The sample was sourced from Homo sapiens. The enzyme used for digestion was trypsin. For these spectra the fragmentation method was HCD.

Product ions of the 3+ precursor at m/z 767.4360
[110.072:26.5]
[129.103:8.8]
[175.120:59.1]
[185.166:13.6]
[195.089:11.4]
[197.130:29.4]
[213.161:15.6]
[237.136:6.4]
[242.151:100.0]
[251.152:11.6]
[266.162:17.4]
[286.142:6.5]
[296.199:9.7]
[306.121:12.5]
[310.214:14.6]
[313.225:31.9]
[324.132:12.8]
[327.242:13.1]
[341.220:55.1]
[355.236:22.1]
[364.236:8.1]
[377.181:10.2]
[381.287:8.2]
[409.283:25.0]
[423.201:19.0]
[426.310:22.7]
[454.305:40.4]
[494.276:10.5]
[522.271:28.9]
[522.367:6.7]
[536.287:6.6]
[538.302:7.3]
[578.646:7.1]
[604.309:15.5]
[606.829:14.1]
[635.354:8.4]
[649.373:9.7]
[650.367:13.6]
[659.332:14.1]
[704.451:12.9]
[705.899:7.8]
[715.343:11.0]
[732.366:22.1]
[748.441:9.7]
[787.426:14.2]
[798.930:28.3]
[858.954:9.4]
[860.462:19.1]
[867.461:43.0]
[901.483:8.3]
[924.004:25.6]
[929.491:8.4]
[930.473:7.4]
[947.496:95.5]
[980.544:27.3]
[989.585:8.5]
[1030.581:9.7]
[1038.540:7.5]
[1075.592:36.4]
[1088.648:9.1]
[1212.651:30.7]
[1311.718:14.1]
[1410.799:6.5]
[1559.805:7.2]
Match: GALVLIHGEVVHKSKQNLSDR (high, 99%)
Modified residues: none
Formula: C100H170N32O30
Precursor mass error: +4.4 ppm
Bond coverage: 15 of 20
Source protein: Phytanoyl-CoA dioxygenase domain-containing protein 1 (PHYHD1, Q5SRE7)
Residues: 235-255
Taxon: Homo sapiens
Neutral mass: 2299.286 Da
What each peak is: H immonium at 110.072, y1 at 175.120, int. LV-CO at 185.166, int. HG at 195.089, int. LV at 213.161, int. VH at 237.136, b3 at 242.151, int. IH at 251.152, int. HK at 266.162, int. GEV at 286.142, int. HGE-H2O at 306.121, a4 at 313.225, int. HGE at 324.132, b4 at 341.220, int. LIH at 364.236, y3 at 377.181, int. HGEV at 423.201, a5 at 426.310, b5 at 454.305, y9^2 at 538.302, y5 at 604.309, y10^2 at 606.829, b7 at 704.451, y12^2 at 705.899, y6-NH3 at 715.343, y6 at 732.366, y14^2 at 798.930, y15-NH3^2 at 858.954, y7 at 860.462, y15^2 at 867.461, y16^2 at 924.004, y8-H2O at 929.491, y8-NH3 at 930.473, y8 at 947.496, y17^2 at 980.544, b10 at 989.585, y9 at 1075.592, b11 at 1088.648, y10 at 1212.651, y11 at 1311.718, y12 at 1410.799